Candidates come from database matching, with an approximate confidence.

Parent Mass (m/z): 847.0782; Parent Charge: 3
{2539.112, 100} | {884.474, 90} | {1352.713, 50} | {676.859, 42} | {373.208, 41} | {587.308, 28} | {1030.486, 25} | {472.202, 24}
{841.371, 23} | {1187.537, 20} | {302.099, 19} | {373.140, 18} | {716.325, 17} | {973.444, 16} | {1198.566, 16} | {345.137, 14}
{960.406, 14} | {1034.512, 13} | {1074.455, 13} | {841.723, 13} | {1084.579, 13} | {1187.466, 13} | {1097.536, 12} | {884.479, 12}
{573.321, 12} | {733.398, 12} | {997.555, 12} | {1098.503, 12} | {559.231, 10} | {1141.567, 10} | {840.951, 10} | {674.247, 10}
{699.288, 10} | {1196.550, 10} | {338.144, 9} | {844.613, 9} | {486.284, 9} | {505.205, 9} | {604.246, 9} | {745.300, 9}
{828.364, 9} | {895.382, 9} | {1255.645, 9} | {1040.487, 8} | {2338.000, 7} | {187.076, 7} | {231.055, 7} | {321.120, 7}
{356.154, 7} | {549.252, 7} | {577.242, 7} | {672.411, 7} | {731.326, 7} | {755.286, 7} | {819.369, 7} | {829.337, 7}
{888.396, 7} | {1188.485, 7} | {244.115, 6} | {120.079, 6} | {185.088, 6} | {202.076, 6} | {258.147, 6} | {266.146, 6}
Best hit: ADDAVSDANTNLPNGSLPDVSLPEK - 99%
Molecular formula: C106H171N29O43; Theoretical neutral mass: 2538.2086 Da; Precursor mass error: +1.7 ppm; Intensity explained: 45%; Bonds covered: 16 of 24; Neutral mass: 2538.213 Da; Stretches of unproven order: A1-D3, D7-A8, N14-G15, P18-V20, P23-K25
Assigned peaks: y2-H2O 258.15, b3 302.10, internal PNGS 356.15, b4 373.14, y3 373.21, b5 472.20, y4 486.28, b6 559.23, y5 573.32, y13++ 676.86, y14++ 733.40, b8 745.30, y16++ 840.95, y8 884.47, b10 960.41, y9 997.56, y20++ 1034.51, y10 1084.58, b12 1187.54, y12 1255.65, y13 1352.71

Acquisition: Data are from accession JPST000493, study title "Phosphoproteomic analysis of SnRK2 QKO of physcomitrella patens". The sample: organism: Physcomitrella patens. The sample was digested using trypsin. Which instrument? TripleTOF 5600.